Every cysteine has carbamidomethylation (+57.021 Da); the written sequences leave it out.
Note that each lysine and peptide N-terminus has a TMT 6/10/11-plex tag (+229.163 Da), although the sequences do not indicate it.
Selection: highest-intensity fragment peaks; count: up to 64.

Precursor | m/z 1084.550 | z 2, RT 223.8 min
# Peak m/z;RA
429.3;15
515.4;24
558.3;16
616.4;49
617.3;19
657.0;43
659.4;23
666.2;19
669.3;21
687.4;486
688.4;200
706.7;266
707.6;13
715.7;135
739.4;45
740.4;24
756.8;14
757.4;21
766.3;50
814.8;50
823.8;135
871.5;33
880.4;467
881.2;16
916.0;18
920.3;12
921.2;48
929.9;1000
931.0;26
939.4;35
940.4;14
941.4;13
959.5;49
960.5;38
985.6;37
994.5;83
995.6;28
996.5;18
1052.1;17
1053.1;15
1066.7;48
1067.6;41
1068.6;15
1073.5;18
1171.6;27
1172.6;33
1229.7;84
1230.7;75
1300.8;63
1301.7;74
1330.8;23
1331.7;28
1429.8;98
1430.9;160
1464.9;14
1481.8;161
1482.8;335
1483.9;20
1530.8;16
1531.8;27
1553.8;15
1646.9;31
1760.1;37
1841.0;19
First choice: VGETAPPNAYTVTDLVEY (secure)
Modifications: only the fixed ones
Chemical formula: C95[13C]4H151N20[15N]O33
Theoretical neutral mass: 2167.0888 Da
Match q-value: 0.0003
Cleavage: one end was not made by the enzyme
Peak assignments: 687.4 (b5), 688.4 (b5 13C), 1481.8 (y13), 1429.8 (b12), 1229.7 (b10), 1230.7 (b10 13C), 616.4 (b4), 1066.7 (b9), 739.4 (y6), 939.4 (y8), 995.6 (b8), 740.4 (y6 13C), 515.4 (b3), 1330.8 (b11), 659.4 (a5), 669.3 (b5-H2O), 617.3 (b4 13C), 1841.0 (b16-NH3), 996.5 (b8 13C), 940.4 (y8 13C)

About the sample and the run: Sample: Rattus norvegicus. Proteolysis: trypsin. The spectra come from Orbitrap Fusion Lumos, and fragmentation was by CID. Fragment m/z values are accurate only to about 0.5.